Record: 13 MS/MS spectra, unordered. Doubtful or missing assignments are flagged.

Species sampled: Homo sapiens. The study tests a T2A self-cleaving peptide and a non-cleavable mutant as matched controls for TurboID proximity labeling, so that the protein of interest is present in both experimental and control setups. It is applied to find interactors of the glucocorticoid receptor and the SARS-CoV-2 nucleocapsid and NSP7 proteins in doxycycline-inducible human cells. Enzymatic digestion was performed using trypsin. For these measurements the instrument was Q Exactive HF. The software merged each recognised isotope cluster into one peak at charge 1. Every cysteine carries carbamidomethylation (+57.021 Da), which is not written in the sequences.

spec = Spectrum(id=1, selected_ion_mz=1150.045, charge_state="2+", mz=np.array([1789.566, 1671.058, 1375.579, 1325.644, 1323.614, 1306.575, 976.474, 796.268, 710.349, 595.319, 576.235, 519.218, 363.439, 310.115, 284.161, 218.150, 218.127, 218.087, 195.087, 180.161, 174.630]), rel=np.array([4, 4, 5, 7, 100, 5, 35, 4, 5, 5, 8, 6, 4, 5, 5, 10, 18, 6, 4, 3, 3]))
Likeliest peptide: NLNGAYLTEGSNGEVDISNGFK
Confidence: tentative, 60%
Runners-up: none
Observed mass: 2298.075 Da
Peak assignments: b9+ 976.474, y13-NH3+ 1306.575, y13+ 1323.614

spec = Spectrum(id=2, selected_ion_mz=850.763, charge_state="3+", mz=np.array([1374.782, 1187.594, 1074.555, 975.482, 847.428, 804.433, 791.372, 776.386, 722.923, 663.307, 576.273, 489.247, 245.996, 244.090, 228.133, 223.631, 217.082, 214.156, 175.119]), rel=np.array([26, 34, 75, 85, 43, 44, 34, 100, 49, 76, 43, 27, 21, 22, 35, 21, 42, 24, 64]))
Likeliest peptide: DESKPPFSYAQLIVQAISSAQDR
Confidence: fairly confident, 90%
Runners-up: none
Modifications: none | Calculated monoisotopic mass: 2549.2762 Da | Backbone bonds with an ion: 8 of 22 | Observed mass: 2549.267 Da
Peak assignments: y1+ 175.119, a2+ 217.082, int VQ 228.133, y4+ 489.247, y5+ 576.273, y6+ 663.307, y7+ 776.386, y8+ 847.428, y9+ 975.482, y10+ 1074.555

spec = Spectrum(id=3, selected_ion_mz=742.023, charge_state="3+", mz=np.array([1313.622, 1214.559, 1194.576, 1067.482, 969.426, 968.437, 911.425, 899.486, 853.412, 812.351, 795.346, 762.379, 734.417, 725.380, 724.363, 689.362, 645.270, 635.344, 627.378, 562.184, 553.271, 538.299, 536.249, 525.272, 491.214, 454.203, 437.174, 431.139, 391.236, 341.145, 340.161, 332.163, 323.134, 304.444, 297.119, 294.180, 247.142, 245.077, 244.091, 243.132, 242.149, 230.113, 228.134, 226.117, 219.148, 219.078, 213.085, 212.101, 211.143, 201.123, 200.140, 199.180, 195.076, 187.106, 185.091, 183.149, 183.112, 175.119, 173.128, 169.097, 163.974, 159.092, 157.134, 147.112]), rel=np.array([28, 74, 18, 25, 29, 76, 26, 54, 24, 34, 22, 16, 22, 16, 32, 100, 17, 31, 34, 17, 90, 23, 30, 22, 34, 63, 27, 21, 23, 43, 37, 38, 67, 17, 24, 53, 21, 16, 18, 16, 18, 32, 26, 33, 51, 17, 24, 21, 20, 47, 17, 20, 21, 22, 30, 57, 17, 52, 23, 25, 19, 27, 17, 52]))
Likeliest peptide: ETQPGGQNVVFVDEGEMIFK
Confidence: fairly confident, 90%
Runners-up: none
Modifications: none | Calculated monoisotopic mass: 2223.0518 Da | Backbone bonds with an ion: 9 of 19 | Observed mass: 2223.047 Da
Peak assignments: y1+ 147.112, int PGG 212.101, b2-H2O+ 213.085, y2+ 294.180, int QPGG 340.161, b3-H2O+ 341.145, int DEGE 431.139, int PGGQN 454.203, int FVDE 491.214, y4+ 538.299, int PGGQNV 553.271, y6+ 724.363, b8+ 812.351, y7+ 853.412, b9+ 911.425, y8+ 968.437, y10+ 1214.559, y11+ 1313.622

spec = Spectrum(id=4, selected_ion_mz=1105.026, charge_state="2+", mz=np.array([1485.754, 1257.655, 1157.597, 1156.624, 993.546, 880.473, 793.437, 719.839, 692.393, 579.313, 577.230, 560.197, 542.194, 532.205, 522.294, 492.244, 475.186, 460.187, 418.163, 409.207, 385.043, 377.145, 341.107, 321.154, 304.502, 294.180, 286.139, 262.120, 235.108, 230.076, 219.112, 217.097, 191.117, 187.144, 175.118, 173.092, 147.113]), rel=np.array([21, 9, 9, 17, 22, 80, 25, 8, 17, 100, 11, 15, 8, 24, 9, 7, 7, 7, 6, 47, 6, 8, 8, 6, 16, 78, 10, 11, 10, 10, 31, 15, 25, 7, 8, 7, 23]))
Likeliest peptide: FAEDNFNNTYISTIGIDFK
Confidence: confident, 99%
Runners-up: none
Modifications: none | Calculated monoisotopic mass: 2208.0375 Da | Backbone bonds with an ion: 14 of 18 | Observed mass: 2208.037 Da
Peak assignments: y1+ 147.113, a2+ 191.117, b2+ 219.112, int DN 230.076, int NF 262.120, int GID 286.139, y2+ 294.180, int DNF 377.145, y3+ 409.207, int NTYI 492.244, y4+ 522.294, b5-NH3+ 560.197, b5+ 577.230, y5+ 579.313, y6+ 692.393, y7+ 793.437, y8+ 880.473, y9+ 993.546, y10+ 1156.624, y11+ 1257.655, y13+ 1485.754

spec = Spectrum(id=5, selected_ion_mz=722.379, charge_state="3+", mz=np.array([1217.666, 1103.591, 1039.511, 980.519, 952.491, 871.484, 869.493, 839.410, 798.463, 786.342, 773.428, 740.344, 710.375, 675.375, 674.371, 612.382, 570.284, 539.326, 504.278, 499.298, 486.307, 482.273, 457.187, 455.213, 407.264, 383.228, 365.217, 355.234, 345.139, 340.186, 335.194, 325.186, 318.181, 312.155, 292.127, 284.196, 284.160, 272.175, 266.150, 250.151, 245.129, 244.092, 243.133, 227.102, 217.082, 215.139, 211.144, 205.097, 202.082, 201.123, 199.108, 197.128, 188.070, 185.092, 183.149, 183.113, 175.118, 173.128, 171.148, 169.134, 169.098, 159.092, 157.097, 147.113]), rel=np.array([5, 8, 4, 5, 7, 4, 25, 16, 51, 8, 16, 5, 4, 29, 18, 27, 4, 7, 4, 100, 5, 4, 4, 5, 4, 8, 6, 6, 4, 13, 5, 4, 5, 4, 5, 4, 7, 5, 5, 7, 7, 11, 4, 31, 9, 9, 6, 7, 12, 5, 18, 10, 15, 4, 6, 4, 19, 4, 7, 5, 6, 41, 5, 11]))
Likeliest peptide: VPSVPETELTDQAWLPAGVR
Confidence: confident, 99%
Runners-up: none
Modifications: none | Calculated monoisotopic mass: 2164.1164 Da | Backbone bonds with an ion: 11 of 19 | Observed mass: 2164.115 Da
Peak assignments: int GV 157.097, Imm-W 159.092, int PA 169.098, a2+ 169.134, y1+ 175.118, int LP-CO 183.149, int PS 185.092, b2+ 197.128, int PE-CO 199.108, int LP 211.144, int LT 215.139, int TD 217.082, int PE 227.102, int EL 243.133, int DQ 244.092, y5++ 250.151, b3-H2O+ 266.150, b3+ 284.160, int PAGV 325.186, int TDQ 345.139, a4+ 355.234, b4-H2O+ 365.217, b4+ 383.228, y5-NH3+ 482.273, y5+ 499.298, y6+ 612.382, b7+ 710.375, y7+ 798.463, b8+ 839.410, y8+ 869.493, b9+ 952.491, y9-NH3+ 980.519

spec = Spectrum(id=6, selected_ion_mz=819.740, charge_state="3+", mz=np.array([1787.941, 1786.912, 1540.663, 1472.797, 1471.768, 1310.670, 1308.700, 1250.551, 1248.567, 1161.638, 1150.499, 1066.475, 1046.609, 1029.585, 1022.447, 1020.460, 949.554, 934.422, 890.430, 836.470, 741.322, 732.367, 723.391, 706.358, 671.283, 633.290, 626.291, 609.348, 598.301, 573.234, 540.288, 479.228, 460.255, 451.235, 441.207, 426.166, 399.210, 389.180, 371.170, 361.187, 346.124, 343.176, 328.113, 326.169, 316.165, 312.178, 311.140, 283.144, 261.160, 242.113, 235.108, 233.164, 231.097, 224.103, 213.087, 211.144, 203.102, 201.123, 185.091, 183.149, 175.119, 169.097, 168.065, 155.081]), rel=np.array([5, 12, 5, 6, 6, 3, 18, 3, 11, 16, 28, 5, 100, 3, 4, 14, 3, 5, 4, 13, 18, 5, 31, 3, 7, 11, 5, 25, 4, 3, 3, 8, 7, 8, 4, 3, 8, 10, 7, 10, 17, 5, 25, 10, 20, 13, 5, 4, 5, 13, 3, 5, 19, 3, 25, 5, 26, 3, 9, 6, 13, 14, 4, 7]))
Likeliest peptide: TEDPDLPAFYFDPLINPISHR
Confidence: confident, 99%
Runners-up: none
Modifications: none | Calculated monoisotopic mass: 2456.2012 Da | Backbone bonds with an ion: 14 of 20 | Observed mass: 2456.198 Da
Peak assignments: int PA 169.097, y1+ 175.119, int LP-CO 183.149, int IS 201.123, a2+ 203.102, int LP 211.144, b2-H2O+ 213.087, b2+ 231.097, int FY-CO 283.144, int FY 311.140, y2+ 312.178, int PAF 316.165, int PDL 326.169, b3-H2O+ 328.113, b3+ 346.124, y3+ 399.210, int YFD 426.166, int PAFY 479.228, int FYFD 573.234, y5+ 609.348, b6+ 671.283, y6-NH3+ 706.358, y6+ 723.391, int PAFYFD 741.322, y7+ 836.470, y8+ 949.554, y9-NH3+ 1029.585, y9+ 1046.609, y10+ 1161.638, y11+ 1308.700, y12+ 1471.768, y15+ 1786.912

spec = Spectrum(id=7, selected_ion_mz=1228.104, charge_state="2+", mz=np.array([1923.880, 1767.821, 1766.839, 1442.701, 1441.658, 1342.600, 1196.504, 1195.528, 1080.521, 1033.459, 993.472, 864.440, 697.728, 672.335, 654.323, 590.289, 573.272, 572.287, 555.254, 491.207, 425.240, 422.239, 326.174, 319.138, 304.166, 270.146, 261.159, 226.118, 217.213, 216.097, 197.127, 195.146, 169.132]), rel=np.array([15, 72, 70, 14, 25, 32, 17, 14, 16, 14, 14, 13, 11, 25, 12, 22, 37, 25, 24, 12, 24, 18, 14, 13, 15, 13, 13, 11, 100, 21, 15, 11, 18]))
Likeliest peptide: AVTNFGVPVEVFDSEEAEIFQK
Confidence: fairly confident, 90%
Runners-up: none
Modifications: none | Calculated monoisotopic mass: 2454.1955 Da | Backbone bonds with an ion: 9 of 21 | Observed mass: 2454.193 Da
Peak assignments: int VP-CO 169.132, int VP 197.127, int TN 216.097, int IF 261.159, int NFG 319.138, y3+ 422.239, int VPVE 425.240, int EVFD 491.207, b6-H2O+ 572.287, b6-NH3+ 573.272, b6+ 590.289, b7-NH3+ 672.335, y7+ 864.440, y8+ 993.472, y9+ 1080.521, y10+ 1195.528, y11+ 1342.600, y12+ 1441.658, y15+ 1766.839

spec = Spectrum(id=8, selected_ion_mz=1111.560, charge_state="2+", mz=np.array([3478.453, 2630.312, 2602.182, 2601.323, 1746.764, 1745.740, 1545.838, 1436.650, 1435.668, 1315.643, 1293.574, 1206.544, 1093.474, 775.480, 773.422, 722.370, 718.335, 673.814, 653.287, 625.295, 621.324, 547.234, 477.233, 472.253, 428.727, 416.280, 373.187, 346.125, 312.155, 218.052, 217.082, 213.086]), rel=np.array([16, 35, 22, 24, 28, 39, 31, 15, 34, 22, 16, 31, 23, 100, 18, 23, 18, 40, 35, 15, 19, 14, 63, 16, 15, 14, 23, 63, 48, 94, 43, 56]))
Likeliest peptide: (-17.03)-QTVEFLLTKNANANAFNESK
Confidence: tentative, 60%
Runners-up: none
Observed mass: 2221.105 Da
Peak assignments: b2+ 213.086, b3+ 312.155, y4+ 477.233

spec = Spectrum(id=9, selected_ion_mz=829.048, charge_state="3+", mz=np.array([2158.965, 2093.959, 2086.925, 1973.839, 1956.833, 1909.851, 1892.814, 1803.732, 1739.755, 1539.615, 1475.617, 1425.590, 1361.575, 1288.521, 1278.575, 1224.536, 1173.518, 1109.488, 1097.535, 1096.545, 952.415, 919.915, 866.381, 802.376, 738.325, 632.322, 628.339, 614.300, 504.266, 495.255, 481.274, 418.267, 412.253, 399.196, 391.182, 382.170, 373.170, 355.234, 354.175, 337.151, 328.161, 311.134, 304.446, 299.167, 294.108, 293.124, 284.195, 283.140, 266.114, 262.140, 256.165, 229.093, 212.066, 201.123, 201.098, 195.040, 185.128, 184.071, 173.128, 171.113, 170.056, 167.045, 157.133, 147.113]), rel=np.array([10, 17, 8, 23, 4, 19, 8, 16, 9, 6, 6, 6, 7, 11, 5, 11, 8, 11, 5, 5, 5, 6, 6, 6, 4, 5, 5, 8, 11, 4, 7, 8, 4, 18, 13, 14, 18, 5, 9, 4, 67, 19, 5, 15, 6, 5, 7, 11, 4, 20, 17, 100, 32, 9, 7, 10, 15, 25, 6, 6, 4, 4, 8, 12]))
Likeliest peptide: NNVAIAVTYNHDGSYSM(+15.99)QIEDK
Confidence: confident, 99%
Runners-up: none
Modifications: oxidation on M17 | Calculated monoisotopic mass: 2484.1227 Da | Backbone bonds with an ion: 15 of 21 | Observed mass: 2484.122 Da
Peak assignments: y1+ 147.113, int AI-CO 157.133, int VA 171.113, int VT-CO 173.128, int AI 185.128, a2+ 201.098, int VT 201.123, b2-NH3+ 212.066, b2+ 229.093, int AIA 256.165, y2+ 262.140, int VAI 284.195, b3-NH3+ 311.134, b3+ 328.161, int VAIA 355.234, y3-H2O+ 373.170, b4-NH3+ 382.170, y3+ 391.182, b4+ 399.196, b5-NH3+ 495.255, y4+ 504.266, y5+ 632.322, y7+ 866.381, y10+ 1173.518, y11-CH4SO+ 1224.536, y11+ 1288.521, y12+ 1425.590, y13+ 1539.615, y15+ 1803.732, y17-CH4SO+ 1909.851, y17-NH3+ 1956.833, y17+ 1973.839, y18+ 2086.925, y19-CH4SO+ 2093.959

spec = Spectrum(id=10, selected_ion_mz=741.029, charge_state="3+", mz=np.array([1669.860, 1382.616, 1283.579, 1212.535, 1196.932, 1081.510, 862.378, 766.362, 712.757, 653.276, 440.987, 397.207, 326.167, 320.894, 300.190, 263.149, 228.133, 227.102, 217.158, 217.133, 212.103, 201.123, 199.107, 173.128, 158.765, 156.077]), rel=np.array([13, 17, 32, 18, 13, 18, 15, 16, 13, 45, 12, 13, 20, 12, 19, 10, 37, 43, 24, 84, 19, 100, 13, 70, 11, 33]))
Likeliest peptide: SLMYWMTVQYDNMGRVVK
Confidence: tentative, 60%
Runners-up: none
Observed mass: 2220.065 Da
Peak assignments: y3++ 173.128, b2+ 201.123

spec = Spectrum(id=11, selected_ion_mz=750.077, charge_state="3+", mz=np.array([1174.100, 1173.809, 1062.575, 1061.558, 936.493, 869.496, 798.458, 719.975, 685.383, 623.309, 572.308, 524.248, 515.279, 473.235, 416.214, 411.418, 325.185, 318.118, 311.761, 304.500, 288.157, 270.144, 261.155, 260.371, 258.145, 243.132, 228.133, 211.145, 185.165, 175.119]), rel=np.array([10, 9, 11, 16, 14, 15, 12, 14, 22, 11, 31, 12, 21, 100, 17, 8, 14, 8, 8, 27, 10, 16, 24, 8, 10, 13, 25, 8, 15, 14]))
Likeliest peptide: TSVQVPSPANGVIEALLVPDGGK
Confidence: fairly confident, 90%
Runners-up: none
Modifications: none | Calculated monoisotopic mass: 2247.2111 Da | Backbone bonds with an ion: 9 of 22 | Observed mass: 2247.209 Da
Peak assignments: int VQ 228.133, int IE 243.132, y3+ 261.155, b3-H2O+ 270.144, b3+ 288.157, int QVP 325.185, b4+ 416.214, y5+ 473.235, b5+ 515.279, int PSPANG 524.248, y6+ 572.308, y7+ 685.383, y8+ 798.458, y9+ 869.496

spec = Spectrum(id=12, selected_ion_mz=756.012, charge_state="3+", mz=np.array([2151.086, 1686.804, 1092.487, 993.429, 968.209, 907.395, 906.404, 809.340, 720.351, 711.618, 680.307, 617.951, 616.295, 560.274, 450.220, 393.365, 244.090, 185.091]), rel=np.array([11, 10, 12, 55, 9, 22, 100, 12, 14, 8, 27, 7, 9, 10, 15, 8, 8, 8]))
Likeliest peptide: AAGDTTVIENSDVSPETESSEK
Confidence: fairly confident, 90%
Runners-up: none
Modifications: none | Calculated monoisotopic mass: 2265.0132 Da | Backbone bonds with an ion: 7 of 21 | Observed mass: 2265.014 Da
Peak assignments: int SP 185.091, int EN 244.090, y4+ 450.220, b7+ 616.295, y6+ 680.307, y7+ 809.340, y8+ 906.404, y9+ 993.429, y10+ 1092.487

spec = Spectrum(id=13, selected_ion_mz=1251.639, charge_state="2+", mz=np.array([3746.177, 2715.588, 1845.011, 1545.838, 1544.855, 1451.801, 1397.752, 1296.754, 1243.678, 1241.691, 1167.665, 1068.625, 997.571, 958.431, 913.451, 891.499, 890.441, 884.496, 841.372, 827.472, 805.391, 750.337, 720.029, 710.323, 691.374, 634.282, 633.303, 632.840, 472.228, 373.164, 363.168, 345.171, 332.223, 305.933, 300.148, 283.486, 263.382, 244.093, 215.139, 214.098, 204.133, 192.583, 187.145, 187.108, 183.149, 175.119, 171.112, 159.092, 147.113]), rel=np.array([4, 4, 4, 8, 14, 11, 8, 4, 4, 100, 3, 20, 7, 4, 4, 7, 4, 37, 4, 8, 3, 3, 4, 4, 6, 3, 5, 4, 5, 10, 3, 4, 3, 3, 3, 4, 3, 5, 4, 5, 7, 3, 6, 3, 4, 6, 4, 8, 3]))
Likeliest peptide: WWVADSNVFTEVAIGPSVLNAAR
Confidence: confident, 99%
Runners-up: none
Modifications: none | Calculated monoisotopic mass: 2501.2703 Da | Backbone bonds with an ion: 11 of 22 | Observed mass: 2501.263 Da
Peak assignments: Imm-W 159.092, y1+ 175.119, a2+ 345.171, b2+ 373.164, b3+ 472.228, y8+ 827.472, b7-H2O+ 841.372, y9+ 884.496, b8+ 958.431, y10+ 997.571, y11+ 1068.625, y12+ 1167.665, y14+ 1397.752, y15+ 1544.855, y18+ 1845.011